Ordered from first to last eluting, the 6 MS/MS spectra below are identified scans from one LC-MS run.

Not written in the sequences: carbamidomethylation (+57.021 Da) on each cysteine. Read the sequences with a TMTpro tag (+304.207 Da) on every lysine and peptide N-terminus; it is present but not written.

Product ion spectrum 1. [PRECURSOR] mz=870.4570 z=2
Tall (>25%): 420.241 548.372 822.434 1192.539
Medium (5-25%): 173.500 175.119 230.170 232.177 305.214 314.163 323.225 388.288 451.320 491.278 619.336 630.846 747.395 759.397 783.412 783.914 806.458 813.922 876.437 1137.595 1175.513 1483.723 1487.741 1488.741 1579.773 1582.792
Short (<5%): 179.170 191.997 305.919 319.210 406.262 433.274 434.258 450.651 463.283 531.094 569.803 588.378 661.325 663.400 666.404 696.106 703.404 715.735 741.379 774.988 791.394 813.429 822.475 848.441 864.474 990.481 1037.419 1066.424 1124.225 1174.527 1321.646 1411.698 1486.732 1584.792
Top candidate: DAQQENSDPK
ID confidence: very high
Lower-ranked matches: nothing close
Modifications: only the fixed ones; Neutral mass: 1738.899 Da
Marked peaks: 451.32 (y1); 548.37 (y2); 663.40 (y3); 864.47 (y5); 420.24 (b1); 491.28 (b2); 619.34 (b3); 747.40 (b4); 876.44 (b5); 990.48 (b6); 1192.54 (b8); 1174.53 (b8-H2O); 1175.51 (b8-NH3); 463.28 (a2); 848.44 (a5); 305.21 (intact tag)

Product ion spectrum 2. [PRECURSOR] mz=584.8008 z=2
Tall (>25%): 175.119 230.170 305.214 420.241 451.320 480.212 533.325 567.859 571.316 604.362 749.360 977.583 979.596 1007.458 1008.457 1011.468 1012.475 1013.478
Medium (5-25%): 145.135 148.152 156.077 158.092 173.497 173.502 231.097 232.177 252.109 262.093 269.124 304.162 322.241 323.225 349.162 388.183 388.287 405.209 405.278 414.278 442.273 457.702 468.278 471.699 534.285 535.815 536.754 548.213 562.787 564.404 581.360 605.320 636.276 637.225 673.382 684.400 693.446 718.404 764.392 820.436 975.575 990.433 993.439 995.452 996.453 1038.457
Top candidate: DIACTER
ID confidence: very high
Lower-ranked matches: nothing close
Modifications: only the fixed ones; Neutral mass: 1167.587 Da
Marked peaks: 175.12 (y1); 304.16 (y2); 405.21 (y3); 636.28 (y5); 749.36 (y6); 420.24 (b1); 533.33 (b2); 604.36 (b3); 764.39 (b4); 158.09 (y1-NH3); 388.18 (y3-NH3); 548.21 (y4-NH3); 305.21 (intact tag)

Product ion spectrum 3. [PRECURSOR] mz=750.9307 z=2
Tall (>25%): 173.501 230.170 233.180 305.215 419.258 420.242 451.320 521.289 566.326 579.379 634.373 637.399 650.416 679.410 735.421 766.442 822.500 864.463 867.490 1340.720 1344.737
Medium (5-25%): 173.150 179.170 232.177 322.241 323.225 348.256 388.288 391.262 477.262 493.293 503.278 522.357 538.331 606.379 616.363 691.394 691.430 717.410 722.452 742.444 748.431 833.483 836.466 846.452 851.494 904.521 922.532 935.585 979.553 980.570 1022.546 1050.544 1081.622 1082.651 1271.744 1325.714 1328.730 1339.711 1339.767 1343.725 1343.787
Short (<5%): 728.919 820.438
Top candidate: DTITEWK
ID confidence: high
Lower-ranked matches: DTLTEWK - very low
The I/L forms fit the peaks equally well.
Modifications: only the fixed ones; Neutral mass: 1499.847 Da
Marked peaks (first sequence): 451.32 (y1); 637.40 (y2); 766.44 (y3); 867.49 (y4); 980.57 (y5); 1081.62 (y6); 420.24 (b1); 521.29 (b2); 634.37 (b3); 735.42 (b4); 864.46 (b5); 1050.54 (b6); 748.43 (y3-H2O); 503.28 (b2-H2O); 616.36 (b3-H2O); 717.41 (b4-H2O); 846.45 (b5-H2O); 493.29 (a2); 606.38 (a3); 836.47 (a5); 1022.55 (a6); 305.22 (intact tag)

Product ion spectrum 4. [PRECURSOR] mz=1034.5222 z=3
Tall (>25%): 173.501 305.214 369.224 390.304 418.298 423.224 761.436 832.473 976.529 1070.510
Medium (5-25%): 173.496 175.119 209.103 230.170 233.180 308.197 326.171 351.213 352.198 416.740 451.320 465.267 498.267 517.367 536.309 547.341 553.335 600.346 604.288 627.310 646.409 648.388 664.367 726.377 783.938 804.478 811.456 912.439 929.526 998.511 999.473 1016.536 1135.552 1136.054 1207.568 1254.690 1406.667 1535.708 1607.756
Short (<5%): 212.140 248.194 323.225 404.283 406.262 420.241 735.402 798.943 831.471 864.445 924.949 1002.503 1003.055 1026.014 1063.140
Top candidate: IVEDAPPIDLQAEAQHASGEVEEPPR
ID confidence: high
Lower-ranked matches: nothing close
Modifications: only the fixed ones; Neutral mass: 3100.545 Da
Marked peaks: 175.12 (y1); 369.22 (y3); 498.27 (y4); 627.31 (y5); 726.38 (y6); 912.44 (y8); 999.47 (y9); 1070.51 (y10); 1207.57 (y11); 604.29 (y11++); 1406.67 (y13); 1535.71 (y14); 1135.55 (y21++); 418.30 (b1); 517.37 (b2); 646.41 (b3); 761.44 (b4); 832.47 (b5); 929.53 (b6); 1254.69 (b9); 1016.54 (b16++); 351.21 (y3-H2O); 352.20 (y3-NH3); 390.30 (a1); 804.48 (a5); 209.10 (int. HA); 308.20 (int. PPI); 326.17 (int. PID); 423.22 (int. PPID); 536.31 (int. PPIDL); 664.37 (int. PPIDLQ); 305.21 (intact tag); 1136.05 (y21++ isotope)

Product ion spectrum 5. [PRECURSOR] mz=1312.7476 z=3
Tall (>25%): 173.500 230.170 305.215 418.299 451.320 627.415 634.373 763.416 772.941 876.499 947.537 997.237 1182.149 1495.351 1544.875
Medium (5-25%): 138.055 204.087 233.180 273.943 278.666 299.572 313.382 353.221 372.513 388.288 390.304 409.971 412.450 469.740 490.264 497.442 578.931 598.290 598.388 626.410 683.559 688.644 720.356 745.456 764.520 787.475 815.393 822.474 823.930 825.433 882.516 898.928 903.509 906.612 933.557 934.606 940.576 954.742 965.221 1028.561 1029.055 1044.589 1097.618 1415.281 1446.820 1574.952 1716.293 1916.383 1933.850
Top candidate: LTDELAPPKPPLPEGEVPPPRPPPPEEK
ID confidence: high
Lower-ranked matches: nothing close
Modifications: only the fixed ones; Neutral mass: 3935.221 Da
Marked peaks: 451.32 (y1); 903.51 (y5); 1097.62 (y7); 1544.88 (y11); 772.94 (y11++); 822.47 (y12++); 1028.56 (y16++); 1182.15 (y19++); 1446.82 (y21++); 1495.35 (y22++); 418.30 (b1); 634.37 (b3); 763.42 (b4); 876.50 (b5); 947.54 (b6); 1044.59 (b7); 787.48 (b9++); 390.30 (a1); 627.42 (int. PPK); 934.61 (int. PPKPPL); 305.22 (intact tag); 1029.06 (y16++ isotope)

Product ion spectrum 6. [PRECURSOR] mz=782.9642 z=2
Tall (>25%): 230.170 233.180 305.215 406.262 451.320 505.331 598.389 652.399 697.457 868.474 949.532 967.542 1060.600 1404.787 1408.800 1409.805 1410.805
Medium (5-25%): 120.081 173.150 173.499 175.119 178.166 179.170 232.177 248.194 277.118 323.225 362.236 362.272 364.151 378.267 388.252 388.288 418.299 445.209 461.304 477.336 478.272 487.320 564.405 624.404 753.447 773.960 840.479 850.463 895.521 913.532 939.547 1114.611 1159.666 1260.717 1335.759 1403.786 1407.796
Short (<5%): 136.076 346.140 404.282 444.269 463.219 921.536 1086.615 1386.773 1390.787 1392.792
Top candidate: TVFESVFK
ID confidence: very high
Lower-ranked matches: nothing close
Modifications: only the fixed ones; Neutral mass: 1563.914 Da
Marked peaks: 451.32 (y1); 598.39 (y2); 697.46 (y3); 913.53 (y5); 1060.60 (y6); 1159.67 (y7); 406.26 (b1); 505.33 (b2); 652.40 (b3); 868.47 (b5); 967.54 (b6); 1114.61 (b7); 895.52 (y5-H2O); 487.32 (b2-H2O); 850.46 (b5-H2O); 949.53 (b6-H2O); 378.27 (a1); 477.34 (a2); 624.40 (a3); 840.48 (a5); 939.55 (a6); 1086.62 (a7); 773.96 (precursor-H2O++); 277.12 (int. FE); 346.14 (int. FES-H2O); 364.15 (int. FES); 463.22 (int. VFES); 120.08 (imm(F)); 305.22 (intact tag)

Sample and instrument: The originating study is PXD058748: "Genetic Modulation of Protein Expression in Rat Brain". The specimen is from Rattus norvegicus. Experimental condition: material: whole brain. The protein sample was treated with trypsin for digestion. How were the spectra acquired? On Orbitrap Fusion, using HCD.